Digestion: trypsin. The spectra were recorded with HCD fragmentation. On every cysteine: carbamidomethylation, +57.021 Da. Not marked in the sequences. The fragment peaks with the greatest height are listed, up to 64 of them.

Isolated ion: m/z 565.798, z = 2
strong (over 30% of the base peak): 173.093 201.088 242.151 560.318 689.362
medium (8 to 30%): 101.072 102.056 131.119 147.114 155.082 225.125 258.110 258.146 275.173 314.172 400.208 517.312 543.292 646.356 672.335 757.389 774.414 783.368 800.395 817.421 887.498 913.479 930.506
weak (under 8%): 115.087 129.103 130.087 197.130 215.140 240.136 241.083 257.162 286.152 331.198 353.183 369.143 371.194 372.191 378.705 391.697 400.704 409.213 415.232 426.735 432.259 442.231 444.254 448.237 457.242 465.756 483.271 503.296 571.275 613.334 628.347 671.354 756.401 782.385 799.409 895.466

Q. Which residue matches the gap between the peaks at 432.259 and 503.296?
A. Between the peaks lies a gap of 71.037, matching alanine (A), for which the residue mass is 71.037.

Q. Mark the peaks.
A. {"y1 +K": 147.11, "y3 +RQ[Deamidated]": 432.26, "y4 +A": 503.30, "y5 +G": 560.32, "y6 +E": 689.36, "y7 +Q": 817.42, "y7^2": 409.21, "y8 +L": 930.51, "y8^2": 465.76, "b2 +AE": 201.09, "b3 +L": 314.17, "b4 +Q": 442.23, "b5 +E": 571.28, "y1-H2O": 129.10, "y1-NH3": 130.09, "y2-H2O": 258.15, "y3-NH3": 415.23, "y5-NH3": 543.29, "y6-H2O": 671.35, "y6-NH3": 672.34, "y7-H2O": 799.41, "y7-NH3": 800.40, "y7-H2O^2": 400.21, "y7-NH3^2": 400.70, "y8-NH3": 913.48, "y8-NH3^2": 457.24, "a2": 173.09, "int(LQ)": 242.15, "int(QE)": 258.11, "int(RQ[Deamidated])": 286.15, "int(ELQ-H2O)": 353.18, "int(ELQ)": 371.19, "immonium Q": 101.07, "immonium E": 102.06}

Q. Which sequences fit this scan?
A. AELQEGARQ[Deamidated]K (98%)

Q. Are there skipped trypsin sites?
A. The sequence shows 1: after R8.

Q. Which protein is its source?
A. Apolipoprotein A-I (APOA1, P02647), residues 148 to 157.

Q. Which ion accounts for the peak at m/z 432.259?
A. The ion at m/z 432.259 is y3, corresponding to the last 3 residues (RQK), charge 1+.

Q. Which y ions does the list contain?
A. y1, y3, y4, y5, y6, y7 and y8.